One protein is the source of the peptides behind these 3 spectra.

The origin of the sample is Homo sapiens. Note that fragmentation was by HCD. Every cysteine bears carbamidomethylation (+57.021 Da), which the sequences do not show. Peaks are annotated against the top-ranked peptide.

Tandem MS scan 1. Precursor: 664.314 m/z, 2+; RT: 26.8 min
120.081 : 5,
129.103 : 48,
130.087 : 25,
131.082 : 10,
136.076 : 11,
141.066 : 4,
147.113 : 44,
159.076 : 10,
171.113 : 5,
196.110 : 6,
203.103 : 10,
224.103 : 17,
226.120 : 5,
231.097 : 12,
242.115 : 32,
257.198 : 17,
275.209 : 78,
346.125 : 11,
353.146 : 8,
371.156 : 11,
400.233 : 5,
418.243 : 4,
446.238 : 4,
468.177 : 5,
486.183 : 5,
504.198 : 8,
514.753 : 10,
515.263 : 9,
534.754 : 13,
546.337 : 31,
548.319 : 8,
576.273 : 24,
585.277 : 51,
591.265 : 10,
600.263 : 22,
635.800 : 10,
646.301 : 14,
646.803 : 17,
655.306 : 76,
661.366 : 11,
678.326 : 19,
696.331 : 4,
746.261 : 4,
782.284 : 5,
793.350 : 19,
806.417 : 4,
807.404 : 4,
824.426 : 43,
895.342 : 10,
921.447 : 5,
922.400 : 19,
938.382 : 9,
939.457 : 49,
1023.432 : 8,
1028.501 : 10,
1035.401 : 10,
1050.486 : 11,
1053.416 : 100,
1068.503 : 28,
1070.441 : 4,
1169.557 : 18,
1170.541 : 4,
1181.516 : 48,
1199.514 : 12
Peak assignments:
mz,ion
147.113,y1
275.209,y2
546.337,y4
661.366,y5
824.426,y6
939.457,y7
1068.503,y8
534.754,y8 2+
1169.557,y9
585.277,y9 2+
635.800,y10 2+
159.076,b2
504.198,b5
782.284,b7
938.382,b8
1053.416,b9
1181.516,b10
591.265,b10 2+
129.103,y1-H2O
130.087,y1-NH3
257.198,y2-H2O
806.417,y6-H2O
807.404,y6-NH3
921.447,y7-H2O
1050.486,y8-H2O
576.273,y9-H2O 2+
141.066,b2-H2O
242.115,b3-H2O
371.156,b4-H2O
486.183,b5-H2O
1035.401,b9-H2O
131.082,a2
655.306,prec-H2O 2+
203.103,int. TT
231.097,int. TE
346.125,int. TED
400.233,int. RDK
515.263,int. DRDK
136.076,immonium Y
Interpretation: GTTEDYDRDKK (near certain)

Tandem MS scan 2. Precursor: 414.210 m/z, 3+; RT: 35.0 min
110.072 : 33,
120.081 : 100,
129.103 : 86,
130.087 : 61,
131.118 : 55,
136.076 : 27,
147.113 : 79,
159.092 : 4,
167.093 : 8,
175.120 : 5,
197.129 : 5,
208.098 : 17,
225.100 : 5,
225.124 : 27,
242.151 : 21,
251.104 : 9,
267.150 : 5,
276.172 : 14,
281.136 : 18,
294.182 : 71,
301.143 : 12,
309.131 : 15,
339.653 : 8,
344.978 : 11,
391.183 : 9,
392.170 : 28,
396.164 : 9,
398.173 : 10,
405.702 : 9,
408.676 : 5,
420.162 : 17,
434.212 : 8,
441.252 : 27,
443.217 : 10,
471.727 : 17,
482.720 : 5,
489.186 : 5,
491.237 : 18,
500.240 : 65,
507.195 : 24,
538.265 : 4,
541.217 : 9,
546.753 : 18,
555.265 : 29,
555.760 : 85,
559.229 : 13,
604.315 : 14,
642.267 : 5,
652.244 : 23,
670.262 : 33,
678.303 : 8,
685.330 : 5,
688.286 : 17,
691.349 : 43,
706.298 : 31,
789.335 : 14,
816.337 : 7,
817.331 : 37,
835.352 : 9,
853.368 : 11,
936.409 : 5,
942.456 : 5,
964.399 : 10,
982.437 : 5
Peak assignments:
mz,ion
147.113,y1
294.182,y2
441.252,y3
604.315,y4
691.349,y5
443.217,y7 2+
942.456,y8
471.727,y8 2+
500.240,y9 2+
242.151,b2
129.103,y1-H2O
130.087,y1-NH3
276.172,y2-H2O
405.702,y6-H2O 2+
434.212,y7-H2O 2+
982.437,y9-NH3
491.237,y9-H2O 2+
555.265,y10-H2O 2+
555.760,y10-NH3 2+
225.124,b2-NH3
225.100,int. HS
251.104,int. SY
309.131,int. GGGH
398.173,int. SYF
110.072,immonium H
120.081,immonium F
136.076,immonium Y
Interpretation: LQGGGHSYFFK (near certain)

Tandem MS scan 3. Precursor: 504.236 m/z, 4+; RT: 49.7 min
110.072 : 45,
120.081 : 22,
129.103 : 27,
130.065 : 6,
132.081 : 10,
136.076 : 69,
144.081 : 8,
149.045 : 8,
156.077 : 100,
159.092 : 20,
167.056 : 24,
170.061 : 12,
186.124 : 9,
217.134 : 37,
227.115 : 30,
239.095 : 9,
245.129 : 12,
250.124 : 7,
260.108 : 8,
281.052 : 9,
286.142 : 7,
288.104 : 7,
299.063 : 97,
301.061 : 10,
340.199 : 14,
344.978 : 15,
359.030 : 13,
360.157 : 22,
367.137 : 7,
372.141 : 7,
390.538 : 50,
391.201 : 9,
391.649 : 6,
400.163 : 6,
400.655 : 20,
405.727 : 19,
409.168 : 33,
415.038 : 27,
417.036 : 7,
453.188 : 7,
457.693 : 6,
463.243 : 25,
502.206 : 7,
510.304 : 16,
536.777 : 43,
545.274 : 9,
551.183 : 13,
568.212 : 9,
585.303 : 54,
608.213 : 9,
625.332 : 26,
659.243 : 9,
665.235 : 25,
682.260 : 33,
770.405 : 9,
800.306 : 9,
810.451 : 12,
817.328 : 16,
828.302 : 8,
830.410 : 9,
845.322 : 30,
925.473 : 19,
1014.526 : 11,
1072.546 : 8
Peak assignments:
mz,ion
156.077,y1
227.115,y2
340.199,y3
510.304,y5
625.332,y6
810.451,y8
405.727,y8 2+
925.473,y9
463.243,y9 2+
1072.546,y10
536.777,y10 2+
585.303,y11 2+
390.538,y11 3+
453.188,b3
682.260,b6
845.322,b7
502.206,b13 3+
817.328,a7
186.124,int. GK
217.134,int. PF-CO
245.129,int. PF
286.142,int. DGL
360.157,int. PFD
367.137,int. HGDG
545.274,int. PFDGK
110.072,immonium H
120.081,immonium F
136.076,immonium Y
159.092,immonium W
Interpretation: WEHGDGYPFDGKDGLLAH (near certain)

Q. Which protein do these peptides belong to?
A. 72 kDa type IV collagenase (MMP2, P08253).

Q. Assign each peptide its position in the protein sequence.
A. WEHGDGYPFDGKDGLLAH (176-193), GTTEDYDRDKK (318-328), LQGGGHSYFFK (623-633).

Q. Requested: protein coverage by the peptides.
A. Of 660 residues, they cover 40 (6%).